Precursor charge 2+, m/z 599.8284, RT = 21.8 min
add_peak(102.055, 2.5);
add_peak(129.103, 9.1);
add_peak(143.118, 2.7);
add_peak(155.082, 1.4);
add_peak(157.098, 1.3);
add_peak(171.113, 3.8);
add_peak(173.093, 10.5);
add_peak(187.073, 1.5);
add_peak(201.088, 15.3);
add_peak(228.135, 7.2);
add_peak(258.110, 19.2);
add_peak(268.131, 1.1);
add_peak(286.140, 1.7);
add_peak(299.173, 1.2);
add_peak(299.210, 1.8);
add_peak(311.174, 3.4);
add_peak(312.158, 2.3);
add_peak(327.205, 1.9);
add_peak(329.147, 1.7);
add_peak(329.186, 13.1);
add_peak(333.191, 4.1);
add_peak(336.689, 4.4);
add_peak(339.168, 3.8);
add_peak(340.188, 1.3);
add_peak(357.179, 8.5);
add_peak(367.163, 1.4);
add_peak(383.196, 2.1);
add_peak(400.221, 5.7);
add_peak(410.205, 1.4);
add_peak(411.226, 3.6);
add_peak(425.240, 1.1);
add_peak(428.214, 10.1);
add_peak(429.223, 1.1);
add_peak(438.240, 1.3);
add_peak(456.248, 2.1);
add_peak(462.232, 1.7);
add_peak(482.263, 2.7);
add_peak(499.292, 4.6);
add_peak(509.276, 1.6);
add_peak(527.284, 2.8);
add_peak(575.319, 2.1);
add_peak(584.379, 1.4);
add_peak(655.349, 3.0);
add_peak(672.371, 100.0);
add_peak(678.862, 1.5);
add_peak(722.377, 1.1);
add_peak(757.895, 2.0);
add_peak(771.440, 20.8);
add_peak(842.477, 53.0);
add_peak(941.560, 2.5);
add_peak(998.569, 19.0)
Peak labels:
m/z 333.191: y_3 +TGR
m/z 462.232: y_4 +E
m/z 575.319: y_5 +L
m/z 672.371: y_6 +P
m/z 336.689: y_6(2+)
m/z 771.440: y_7 +V
m/z 842.477: y_8 +A
m/z 998.569: y_10 +GV
m/z 201.088: b_2 +AE
m/z 258.110: b_3 +G
m/z 357.179: b_4 +V
m/z 428.214: b_5 +A
m/z 527.284: b_6 +V
m/z 655.349: y_6-NH3
m/z 339.168: b_4-H2O
m/z 410.205: b_5-H2O
m/z 509.276: b_6-H2O
m/z 173.093: a_2
m/z 329.186: a_4
m/z 400.221: a_5
m/z 499.292: a_6
m/z 129.103: int. GV-CO
m/z 143.118: int. VA-CO
m/z 157.098: int. GV
m/z 171.113: int. VA
m/z 187.073: int. EG
m/z 228.135: int. GVA
m/z 268.131: int. EGV-H2O
m/z 286.140: int. EGV
m/z 327.205: int. GVAV
m/z 340.188: int. PLE
m/z 102.055: immonium E
Top hit: AEGVAVPLETGR, 99%
Modified residues: none | Molecular formula: C51H87N15O18 | Calculated monoisotopic mass: 1197.6354 Da | Precursor mass error: +5.7 ppm | Matched intensity: 90% | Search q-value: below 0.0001 | Measured neutral mass: 1197.642 Da | Order taken from the database: A1-E2, T10-R12

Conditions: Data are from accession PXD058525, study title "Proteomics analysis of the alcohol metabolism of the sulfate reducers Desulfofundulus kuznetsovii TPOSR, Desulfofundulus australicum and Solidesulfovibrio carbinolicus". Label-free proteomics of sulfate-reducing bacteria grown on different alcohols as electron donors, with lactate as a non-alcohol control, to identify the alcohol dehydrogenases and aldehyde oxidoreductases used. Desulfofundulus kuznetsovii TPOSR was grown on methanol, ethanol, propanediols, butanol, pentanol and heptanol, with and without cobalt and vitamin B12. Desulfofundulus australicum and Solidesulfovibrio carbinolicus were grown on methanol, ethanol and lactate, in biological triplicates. Sample conditions: material: cells; genotype: wild type; treatment: electron donor: methanol; dose: 20 mM; medium: sulfate basal medium with cobalt and vitamin B12; time: mid-exponential phase. Protease: trypsin. The instrument was Orbitrap Exploris 480, and the fragmentation method was HCD.